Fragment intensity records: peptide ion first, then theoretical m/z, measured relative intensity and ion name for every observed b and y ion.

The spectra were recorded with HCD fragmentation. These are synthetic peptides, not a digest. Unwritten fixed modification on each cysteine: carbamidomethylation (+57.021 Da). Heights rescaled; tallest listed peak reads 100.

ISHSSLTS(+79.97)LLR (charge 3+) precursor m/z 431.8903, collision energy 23
175.119 24 y1
201.123 20 b2
201.147 11 y3^2+
288.203 86 y2
313.169 9 b6^2+
335.170 100 y5^2+
363.693 25 b7^2+
391.712 11 y6^2+
401.287 50 y3
425.214 8 b4
512.246 74 b5
568.285 86 y4
590.790 59 y10^2+
625.330 72 b6
669.333 41 y5
726.378 10 b7

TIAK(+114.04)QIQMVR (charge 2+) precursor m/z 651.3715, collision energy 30
175.119 27 y1
215.139 39 b2
274.187 12 y2
286.176 5 b3
405.228 21 y3
508.787 27 y7^2+
528.314 9 b4
533.286 31 y4
544.306 61 y8^2+
600.848 6 y9^2+
646.370 35 y5
656.373 8 b5
769.457 4 b6
774.429 89 y6
1016.567 35 y7
1087.604 100 y8

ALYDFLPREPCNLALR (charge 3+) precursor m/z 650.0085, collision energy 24
185.128 21 b2
348.192 4 b3
422.229 2 y7^2+
463.219 5 b4
564.801 2 y9^2+
610.287 5 b5
613.327 73 y10^2+
669.869 23 y11^2+
723.371 4 b6
743.403 41 y12^2+
800.917 54 y13^2+
843.451 2 y7
882.448 100 y14^2+
938.991 1 y15^2+

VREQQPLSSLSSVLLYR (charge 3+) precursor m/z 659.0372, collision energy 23
175.119 5 y1
321.172 11 b5^2+
338.182 19 y2
369.698 30 b6^2+
419.245 3 y7^2+
426.240 28 b7^2+
451.266 25 y3
469.756 22 b8^2+
475.787 2 y8^2+
513.278 16 b4
519.303 2 y9^2+
562.819 3 y10^2+
564.350 48 y4
569.814 15 b10^2+
613.330 22 b11^2+
641.337 46 b5
656.846 6 b12^2+
663.419 20 y5
667.888 15 y12^2+
706.381 8 b13^2+
750.451 37 y6
762.923 9 b14^2+
819.465 6 b15^2+
837.483 100 y7
851.473 13 b7
938.505 8 b8
950.567 9 y8
1025.537 12 b9
1037.599 14 y9
1124.631 30 y10
1138.621 5 b10
1334.768 2 y12

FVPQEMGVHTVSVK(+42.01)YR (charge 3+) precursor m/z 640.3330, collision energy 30
175.119 3 y1
247.144 18 b2
338.182 2 y2
508.288 7 y3
516.285 8 y8^2+
594.330 7 y10^2+
607.356 6 y4
659.850 13 y11^2+
694.388 31 y5
724.372 24 y12^2+
788.401 15 y13^2+
793.457 21 y6
836.927 100 y14^2+
894.504 28 y7
1031.563 16 y8
1187.653 6 y10
1318.694 2 y11

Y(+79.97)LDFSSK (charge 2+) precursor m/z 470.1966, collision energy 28
147.113 7 y1
234.145 17 y2
321.177 27 y3
357.121 20 b2
468.245 29 y4
472.148 5 b3
583.272 100 y5
696.356 20 y6

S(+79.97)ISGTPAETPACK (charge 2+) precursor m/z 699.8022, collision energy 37
147.113 9 y1
281.090 9 b2
307.143 35 y2
368.122 4 b3
378.181 10 y3
437.210 11 y8^2+
475.233 100 y4
576.281 27 y5
705.324 10 y6
776.361 12 y7
873.413 87 y8
974.461 5 y9
1031.483 8 y10
1118.515 7 y11

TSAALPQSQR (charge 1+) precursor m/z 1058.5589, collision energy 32
175.119 91 y1
260.124 28 b3
303.178 22 y2
331.161 62 b4
444.245 19 b5
615.321 100 y5
728.405 19 y6

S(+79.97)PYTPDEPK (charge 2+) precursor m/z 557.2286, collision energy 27
147.113 2 y1
244.166 31 y2
265.058 3 b2
373.208 5 y3
428.122 8 b3
473.729 20 y8^2+
488.235 3 y4
529.169 4 b4
585.288 51 y5
686.336 100 y6
849.399 21 y7
946.452 3 y8

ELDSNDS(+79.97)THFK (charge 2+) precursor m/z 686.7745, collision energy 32
147.113 48 y1
243.134 45 b2
294.181 100 y2
358.161 14 b3
431.240 71 y3
464.682 11 y7^2+
508.198 71 y8^2+
532.288 35 y4
565.711 17 y9^2+
699.286 37 y5
814.313 17 y6
928.356 39 y7
1015.388 97 y8
1130.415 94 y9

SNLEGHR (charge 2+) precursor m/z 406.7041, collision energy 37
175.119 70 y1
202.082 77 b2
306.167 2 y5^2+
312.178 9 y2
315.166 4 b3
369.199 100 y3
498.242 67 y4
611.326 44 y5
725.369 3 y6